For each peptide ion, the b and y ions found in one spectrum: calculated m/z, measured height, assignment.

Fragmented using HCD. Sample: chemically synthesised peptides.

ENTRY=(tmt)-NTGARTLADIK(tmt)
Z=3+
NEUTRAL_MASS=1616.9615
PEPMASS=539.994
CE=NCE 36
344.213 -- 0.080 <b1>; 365.214 -- 0.160 <b5(2+)>; 376.276 -- 0.420 <y1>; 415.738 -- 0.040 <b6(2+)>
445.261 -- 0.020 <b2>; 472.280 -- 0.050 <b7(2+)>; 489.360 -- 0.650 <y2>; 507.798 -- 0.060 <b8(2+)>
565.312 -- 1.000 <b9(2+)>; 573.319 -- 0.100 <b4>; 587.361 -- 0.070 <y9(2+)>; 604.387 -- 0.250 <y3>
621.854 -- 0.050 <b10(2+)>; 637.885 -- 0.080 <y10(2+)>; 675.424 -- 0.260 <y4>; 729.421 -- 0.030 <b5>
788.508 -- 0.090 <y5>; 889.556 -- 0.100 <y6>; 1014.589 -- 0.020 <b8>; 1129.616 -- 0.060 <b9>
1242.700 -- 0.020 <b10>
END

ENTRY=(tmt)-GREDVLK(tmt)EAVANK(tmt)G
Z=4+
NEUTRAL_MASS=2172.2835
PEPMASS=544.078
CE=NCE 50
222.150 -- 0.150 <b2(2+)>; 286.671 -- 0.070 <b3(2+)>; 287.192 -- 0.050 <b1>; 344.185 -- 1.000 <b4(2+)>
393.719 -- 0.040 <b5(2+)>; 419.596 -- 0.040 <b7(3+)>; 433.297 -- 0.210 <y2>; 443.293 -- 0.070 <b2>
450.261 -- 0.070 <b6(2+)>; 462.610 -- 0.180 <b8(3+)>; 486.289 -- 0.080 <b9(3+)>; 519.312 -- 0.030 <b10(3+)>
547.340 -- 0.240 <y3>; 618.377 -- 0.380 <y4>; 628.890 -- 0.040 <b7(2+)>; 637.895 -- 0.040 <y8(2+)>
687.362 -- 0.240 <b4>; 693.411 -- 0.170 <b8(2+)>; 717.446 -- 0.100 <y5>; 728.930 -- 0.100 <b9(2+)>
778.464 -- 0.030 <b10(2+)>; 786.431 -- 0.040 <b5>; 788.483 -- 0.090 <y6>; 899.515 -- 0.100 <b6>
917.525 -- 0.090 <y7>
END

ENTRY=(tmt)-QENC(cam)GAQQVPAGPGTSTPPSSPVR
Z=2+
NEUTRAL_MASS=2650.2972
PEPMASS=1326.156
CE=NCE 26
175.119 -- 0.090 <y1>; 358.229 -- 0.070 <b1>; 371.240 -- 0.100 <y3>; 458.272 -- 0.060 <y4>
487.271 -- 0.120 <b2>; 601.314 -- 0.070 <b3>; 642.357 -- 0.030 <y6>; 739.410 -- 0.460 <y7>
761.345 -- 0.070 <b4>; 818.366 -- 0.040 <b5>; 840.457 -- 0.050 <y8>; 889.404 -- 0.120 <b6>
1017.462 -- 0.090 <b7>; 1145.521 -- 0.230 <b8>; 1182.611 -- 0.090 <y12>; 1239.633 -- 0.120 <y13>
1244.589 -- 1.000 <b9>; 1407.723 -- 0.860 <y15>; 1412.679 -- 0.080 <b11>; 1469.700 -- 0.060 <b12>
1506.791 -- 0.050 <y16>; 1912.902 -- 0.030 <b17>
END

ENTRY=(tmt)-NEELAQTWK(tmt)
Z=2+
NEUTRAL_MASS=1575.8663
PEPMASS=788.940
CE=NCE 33
344.213 -- 0.480 <b1>; 376.276 -- 1.000 <y1>; 473.256 -- 0.620 <b2>; 562.355 -- 0.600 <y2>
602.298 -- 0.960 <b3>; 663.403 -- 0.640 <y3>; 715.382 -- 0.780 <b4>; 786.419 -- 0.680 <b5>
791.461 -- 0.460 <y4>; 862.498 -- 0.570 <y5>; 914.478 -- 0.550 <b6>; 975.582 -- 0.320 <y6>
1015.526 -- 0.340 <b7>; 1104.625 -- 0.240 <y7>; 1201.605 -- 0.070 <b8>; 1233.668 -- 0.110 <y8>
END